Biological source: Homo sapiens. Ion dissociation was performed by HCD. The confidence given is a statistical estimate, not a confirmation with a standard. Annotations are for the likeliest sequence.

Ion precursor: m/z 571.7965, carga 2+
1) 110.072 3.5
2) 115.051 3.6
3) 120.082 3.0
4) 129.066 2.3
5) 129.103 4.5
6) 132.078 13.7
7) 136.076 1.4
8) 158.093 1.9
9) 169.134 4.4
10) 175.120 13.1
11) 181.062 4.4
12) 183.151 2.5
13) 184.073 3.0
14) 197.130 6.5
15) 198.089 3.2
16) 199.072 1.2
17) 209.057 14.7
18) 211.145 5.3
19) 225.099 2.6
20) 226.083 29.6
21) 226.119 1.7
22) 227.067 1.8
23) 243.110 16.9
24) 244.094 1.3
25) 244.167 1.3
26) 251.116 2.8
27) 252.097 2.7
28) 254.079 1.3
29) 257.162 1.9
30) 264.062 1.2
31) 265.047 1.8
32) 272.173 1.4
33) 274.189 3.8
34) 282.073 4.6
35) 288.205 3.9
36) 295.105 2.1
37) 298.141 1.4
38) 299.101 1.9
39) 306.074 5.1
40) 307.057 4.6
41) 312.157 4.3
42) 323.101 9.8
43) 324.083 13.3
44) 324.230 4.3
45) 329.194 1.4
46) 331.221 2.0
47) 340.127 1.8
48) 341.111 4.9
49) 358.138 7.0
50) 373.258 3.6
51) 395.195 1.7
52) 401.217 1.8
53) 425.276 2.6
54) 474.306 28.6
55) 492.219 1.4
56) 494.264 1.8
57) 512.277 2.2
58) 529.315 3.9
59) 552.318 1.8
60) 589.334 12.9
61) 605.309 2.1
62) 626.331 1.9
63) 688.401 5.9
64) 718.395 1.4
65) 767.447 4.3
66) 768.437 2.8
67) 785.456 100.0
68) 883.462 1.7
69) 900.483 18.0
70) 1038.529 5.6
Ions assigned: 175.120 y1 | 274.189 y2 | 373.258 y3 | 474.306 y4 | 589.334 y5 | 688.401 y6 | 785.456 y7 | 900.483 y8 | 243.110 b2 | 358.138 b3 | 158.093 y1-NH3 | 257.162 y2-NH3 | 767.447 y7-H2O | 768.437 y7-NH3 | 883.462 y8-NH3 | 225.099 b2-H2O | 226.083 b2-NH3 | 340.127 b3-H2O | 341.111 b3-NH3 | 169.134 int(PV-CO) | 197.130 int(PV) | 244.094 int(QD) | 312.157 int(DPV) | 512.277 int(PVDTV)
Possible identities: {"NQDPVDTVVR": "very strong"}
PTMs: none | Molecular formula: C47H79N15O18 | Mass error: +5.0 ppm | Bonds covered: 8 of 9 | From protein: Zinc finger FYVE domain-containing protein 1 (ZFYVE1, Q9HBF4)